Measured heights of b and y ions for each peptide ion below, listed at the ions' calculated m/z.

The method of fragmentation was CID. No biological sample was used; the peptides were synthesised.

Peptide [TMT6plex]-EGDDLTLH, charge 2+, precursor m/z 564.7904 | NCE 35
BEGIN PEAKS
1) 269.161 12 y2
2) 359.213 2 b1
3) 370.208 5 y3
4) 416.234 2 b2
5) 483.293 26 y4
6) 531.261 22 b3
7) 598.320 13 y5
8) 646.288 36 b4
9) 713.346 2 y6
10) 759.372 13 b5
11) 770.368 3 y7
12) 860.420 34 b6
13) 973.504 100 b7
END PEAKS

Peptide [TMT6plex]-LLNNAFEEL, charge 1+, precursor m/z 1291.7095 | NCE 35
BEGIN PEAKS
1) 456.338 7 b2
2) 570.381 11 b3
3) 684.424 24 b4
4) 755.461 35 b5
5) 902.530 37 b6
6) 949.463 2 y8
7) 1031.572 65 b7
8) 1160.615 100 b8
END PEAKS

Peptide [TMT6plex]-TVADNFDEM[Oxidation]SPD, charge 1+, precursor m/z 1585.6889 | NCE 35
BEGIN PEAKS
1) 501.323 5 b3
2) 616.350 100 b4
3) 730.393 23 b5
4) 877.462 23 b6
5) 992.489 87 b7
6) 1121.531 50 b8
7) 1255.478 2 y11
8) 1268.567 18 b9
9) 1355.599 17 b10
END PEAKS

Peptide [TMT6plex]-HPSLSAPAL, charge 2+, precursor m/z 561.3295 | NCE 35
BEGIN PEAKS
1) 203.139 1 y2
2) 300.192 49 y3
3) 332.703 1 b4^2
4) 367.229 11 b1
5) 371.229 5 y4
6) 376.219 2 b5^2
7) 411.737 12 b6^2
8) 458.261 3 y5
9) 460.264 15 b7^2
10) 464.282 1 b2
11) 495.782 51 b8^2
12) 551.314 10 b3
13) 664.398 8 b4
14) 751.430 8 b5
15) 755.430 5 y8
16) 822.467 100 b6
END PEAKS

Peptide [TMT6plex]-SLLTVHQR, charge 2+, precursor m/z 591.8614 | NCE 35
BEGIN PEAKS
1) 175.119 25 y1
2) 270.156 17 y4^2
3) 303.178 17 y2
4) 317.202 33 b1
5) 377.222 8 y6^2
6) 430.286 42 b2
7) 433.764 8 y7^2
8) 440.236 58 y3
9) 440.776 25 b6^2
10) 504.806 42 b7^2
11) 539.305 33 y4
12) 543.370 58 b3
13) 640.353 50 y5
14) 644.418 58 b4
15) 743.486 100 b5
16) 753.437 50 y6
17) 866.521 42 y7
18) 880.545 33 b6
19) 1008.604 33 b7
END PEAKS

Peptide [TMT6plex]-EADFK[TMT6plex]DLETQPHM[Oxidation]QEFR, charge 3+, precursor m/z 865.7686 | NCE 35
BEGIN PEAKS
1) 322.187 10 y2
2) 545.277 50 b3
3) 582.819 100 b6^2
4) 639.361 20 b7^2
5) 703.882 50 b8^2
6) 754.406 10 b9^2
7) 818.435 80 b10^2
8) 960.436 30 y7
9) 1026.015 60 y14^2
10) 1119.047 10 y16^2
11) 1137.559 30 b15^2
12) 1164.630 10 b6
13) 1189.542 30 y9
14) 1211.094 10 b16^2
15) 1431.669 20 y11
END PEAKS

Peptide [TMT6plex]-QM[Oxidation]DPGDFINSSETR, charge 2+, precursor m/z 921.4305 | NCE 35
BEGIN PEAKS
1) 276.167 1 y2
2) 358.229 2 b1
3) 620.291 22 b3
4) 889.392 100 b6
5) 953.469 16 y8
6) 1149.545 1 b8
7) 1222.570 56 y11
8) 1337.597 1 y12
9) 1566.694 2 b12
END PEAKS

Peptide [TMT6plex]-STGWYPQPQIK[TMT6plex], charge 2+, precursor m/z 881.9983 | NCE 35
BEGIN PEAKS
1) 317.202 4 b1
2) 376.276 28 y1
3) 418.250 4 b2
4) 470.295 2 y6^2
5) 475.271 12 b3
6) 489.360 13 y2
7) 551.827 2 y7^2
8) 617.418 5 y3
9) 644.866 7 y8^2
10) 661.351 50 b4
11) 673.377 3 y9^2
12) 714.471 68 y4
13) 723.901 4 y10^2
14) 824.414 93 b5
15) 842.530 15 y5
16) 921.467 6 b6
17) 939.582 100 y6
18) 1049.525 37 b7
19) 1102.646 25 y7
20) 1274.637 12 b9
21) 1288.725 7 y8
22) 1345.747 5 y9
23) 1387.721 17 b10
24) 1446.794 5 y10
END PEAKS

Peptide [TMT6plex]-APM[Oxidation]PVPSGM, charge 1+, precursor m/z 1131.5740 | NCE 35
BEGIN PEAKS
1) 391.165 16 y4
2) 398.260 3 b2
3) 545.295 19 b3
4) 587.286 22 y6
5) 642.348 2 b4
6) 734.321 2 y7
7) 741.417 79 b5
8) 831.374 100 y8
9) 838.469 5 b6
10) 925.501 9 b7
11) 982.523 13 b8
END PEAKS

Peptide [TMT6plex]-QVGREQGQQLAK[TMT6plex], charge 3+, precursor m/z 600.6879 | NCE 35
BEGIN PEAKS
1) 335.714 23 b4^2
2) 344.731 6 y4^2
3) 358.229 32 b1
4) 376.276 52 y1
5) 400.235 19 b5^2
6) 447.313 97 y2
7) 457.297 26 b2
8) 464.264 3 b6^2
9) 492.775 23 b7^2
10) 501.301 10 y7^2
11) 514.319 6 b3
12) 556.804 35 b8^2
13) 560.397 74 y3
14) 565.822 23 y8^2
15) 620.833 61 b9^2
16) 670.420 10 b4
17) 672.383 45 y10^2
18) 677.375 45 b10^2
19) 688.456 35 y4
20) 712.894 58 b11^2
21) 721.917 100 y11^2
22) 799.462 23 b5
23) 873.536 10 y6
24) 984.542 6 b7
25) 1001.594 10 y7
26) 1112.601 6 b8
27) 1240.660 3 b9
END PEAKS

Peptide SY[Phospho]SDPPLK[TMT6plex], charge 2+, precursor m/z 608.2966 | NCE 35
BEGIN PEAKS
1) 331.069 15 b2
2) 342.236 37 y4^2
3) 376.276 21 y1
4) 399.750 4 y5^2
5) 418.101 7 b3
6) 489.360 4 y2
7) 533.128 72 b4
8) 564.781 2 y7^2
9) 586.413 25 y3
10) 630.181 6 b5
11) 683.465 100 y4
12) 727.233 1 b6
13) 798.492 9 y5
14) 840.318 12 b7
15) 885.524 11 y6
END PEAKS

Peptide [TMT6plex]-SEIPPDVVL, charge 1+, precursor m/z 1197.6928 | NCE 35
BEGIN PEAKS
1) 446.245 31 b2
2) 542.318 1 y5
3) 559.329 63 b3
4) 639.371 69 y6
5) 656.382 5 b4
6) 752.455 5 y7
7) 868.461 100 b6
8) 967.530 36 b7
9) 1066.598 55 b8
END PEAKS